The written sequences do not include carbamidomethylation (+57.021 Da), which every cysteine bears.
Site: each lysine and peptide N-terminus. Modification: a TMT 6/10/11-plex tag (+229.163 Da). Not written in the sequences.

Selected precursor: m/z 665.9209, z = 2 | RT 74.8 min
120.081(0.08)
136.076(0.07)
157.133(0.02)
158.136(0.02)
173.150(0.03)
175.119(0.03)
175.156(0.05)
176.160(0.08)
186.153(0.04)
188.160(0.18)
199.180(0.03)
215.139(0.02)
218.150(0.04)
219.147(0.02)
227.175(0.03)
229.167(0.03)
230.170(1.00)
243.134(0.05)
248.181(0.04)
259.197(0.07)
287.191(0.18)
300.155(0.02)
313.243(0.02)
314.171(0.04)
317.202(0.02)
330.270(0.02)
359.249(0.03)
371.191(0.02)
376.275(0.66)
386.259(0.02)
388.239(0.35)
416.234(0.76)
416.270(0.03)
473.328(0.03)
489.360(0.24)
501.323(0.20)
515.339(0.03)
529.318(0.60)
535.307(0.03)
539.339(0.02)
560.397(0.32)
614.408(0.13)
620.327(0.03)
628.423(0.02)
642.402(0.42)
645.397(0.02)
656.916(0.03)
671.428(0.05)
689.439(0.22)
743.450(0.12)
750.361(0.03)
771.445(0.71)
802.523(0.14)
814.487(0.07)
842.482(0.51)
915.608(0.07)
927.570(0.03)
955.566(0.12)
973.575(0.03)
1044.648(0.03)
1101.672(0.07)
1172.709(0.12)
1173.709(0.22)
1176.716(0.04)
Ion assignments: y1 +K 376.28, y2 +I 489.36, y3 +A 560.40, y4 +E 689.44, y5 +L 802.52, y6 +L 915.61, y7 +E 1044.65, b1 +G 287.19, b2 +E 416.23, b3 +L 529.32, b4 +L 642.40, b5 +E 771.45, b6 +A 842.48, b7 +I 955.57, y1-NH3 359.25, y4-H2O 671.43, a1 259.20, a2 388.24, a3 501.32, a4 614.41, a5 743.45, a6 814.49, a7 927.57, p-H2O 2+ 656.92, internal LL-CO 199.18, internal EL-CO 215.14, internal LL 227.18, internal EL 243.13, internal LEA 314.17, cleaved tag 230.17
Putative IDs: {"GELLEAIK": "very strong, 99%"}
PTMs: only the fixed ones | Chemical formula: C55[13C]8H109N11[15N]2O17 | Calculated mass: 1329.8273 Da | Error: -0.1 ppm | Share of listed intensity explained: 82% | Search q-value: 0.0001 | From protein: Superoxide dismutase [Mn], mitochondrial (Sod2, P09671) | Residues: 115-122 | Observed mass: 1329.827 Da | Residues whose order the peaks leave open: none

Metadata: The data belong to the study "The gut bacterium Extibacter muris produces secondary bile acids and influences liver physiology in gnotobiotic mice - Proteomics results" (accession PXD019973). Sample origin: Mus musculus. Sample details: material: liver. Digestion protease: trypsin. Instrument | Q Exactive HF.